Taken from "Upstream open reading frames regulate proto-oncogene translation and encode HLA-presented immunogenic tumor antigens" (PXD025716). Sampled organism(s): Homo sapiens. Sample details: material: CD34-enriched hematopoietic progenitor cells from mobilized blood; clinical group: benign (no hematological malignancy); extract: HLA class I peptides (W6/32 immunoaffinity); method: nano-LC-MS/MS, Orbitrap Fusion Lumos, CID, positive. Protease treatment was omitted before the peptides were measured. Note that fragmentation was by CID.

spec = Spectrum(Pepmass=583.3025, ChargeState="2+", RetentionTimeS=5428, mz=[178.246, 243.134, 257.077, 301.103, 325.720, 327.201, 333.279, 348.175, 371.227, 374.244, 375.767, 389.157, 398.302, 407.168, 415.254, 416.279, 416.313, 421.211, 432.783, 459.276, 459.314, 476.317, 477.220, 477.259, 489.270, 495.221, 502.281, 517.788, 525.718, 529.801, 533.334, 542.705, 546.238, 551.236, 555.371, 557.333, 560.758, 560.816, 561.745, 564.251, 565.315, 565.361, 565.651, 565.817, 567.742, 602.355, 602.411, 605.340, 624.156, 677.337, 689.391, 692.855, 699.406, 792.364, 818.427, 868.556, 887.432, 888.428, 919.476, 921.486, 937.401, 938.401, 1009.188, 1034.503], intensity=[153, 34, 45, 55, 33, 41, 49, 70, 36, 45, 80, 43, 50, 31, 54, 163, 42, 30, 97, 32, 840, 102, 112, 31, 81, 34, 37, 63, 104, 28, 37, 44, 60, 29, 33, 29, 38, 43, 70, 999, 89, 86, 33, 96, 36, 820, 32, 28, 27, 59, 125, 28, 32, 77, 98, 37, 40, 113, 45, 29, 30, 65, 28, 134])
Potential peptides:
- FLLDISETDL (confidence 0.99)
Chemical formula: C53H84N10O19 | Precursor error: -0.8 ppm | Backbone bonds with an ion: 7 of 9 | Organism: Homo sapiens | Neutral mass: 1164.590 Da
Peak labels:
* 348.175 = y(3)
* 374.244 = b(3)
* 477.220 = y(4)
* 489.270 = b(4)
* 546.238 = y(5)-H2O
* 564.251 = y(5)
* 602.355 = b(5)
* 677.337 = y(6)
* 689.391 = b(6)
* 792.364 = y(7)
* 818.427 = b(7)
* 887.432 = y(8)-H2O
* 919.476 = b(8)
* 1034.503 = b(9)